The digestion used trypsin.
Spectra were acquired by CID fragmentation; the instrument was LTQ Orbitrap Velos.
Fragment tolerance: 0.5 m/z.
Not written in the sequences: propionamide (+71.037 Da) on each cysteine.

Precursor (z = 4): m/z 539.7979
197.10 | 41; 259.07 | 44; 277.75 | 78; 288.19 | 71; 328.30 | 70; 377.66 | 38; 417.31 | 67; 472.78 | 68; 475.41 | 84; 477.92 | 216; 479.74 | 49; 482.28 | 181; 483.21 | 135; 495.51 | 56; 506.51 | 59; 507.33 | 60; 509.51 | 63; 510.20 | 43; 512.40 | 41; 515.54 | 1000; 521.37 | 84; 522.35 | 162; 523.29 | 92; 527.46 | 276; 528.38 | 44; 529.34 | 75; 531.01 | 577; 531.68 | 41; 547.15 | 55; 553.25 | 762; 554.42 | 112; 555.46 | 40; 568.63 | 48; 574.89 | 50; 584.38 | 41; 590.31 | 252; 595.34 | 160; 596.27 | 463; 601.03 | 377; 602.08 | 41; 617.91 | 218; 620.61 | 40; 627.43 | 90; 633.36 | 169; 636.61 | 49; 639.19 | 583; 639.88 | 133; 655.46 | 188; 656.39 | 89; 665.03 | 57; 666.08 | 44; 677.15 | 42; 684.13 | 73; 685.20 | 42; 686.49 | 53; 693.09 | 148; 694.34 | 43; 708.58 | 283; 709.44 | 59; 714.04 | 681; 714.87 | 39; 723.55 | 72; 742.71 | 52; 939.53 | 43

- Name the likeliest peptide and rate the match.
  {"QIEEIKSQFVSLVTHELR": 0.99}

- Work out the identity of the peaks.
  288.19 y2, 417.31 y3, 477.92 y8^2, 482.28 b4-H2O, 515.54 y13^3, 527.46 y9^2, 553.25 y14^3, 595.34 b5-H2O, 596.27 y15^3 or b5-NH3, 601.03 y10^2, 639.19 y16^3, 655.46 y5, 656.39 y5 13C, 665.03 y11^2, 693.09 b12-H2O^2, 708.58 y12^2, 939.53 b8-NH3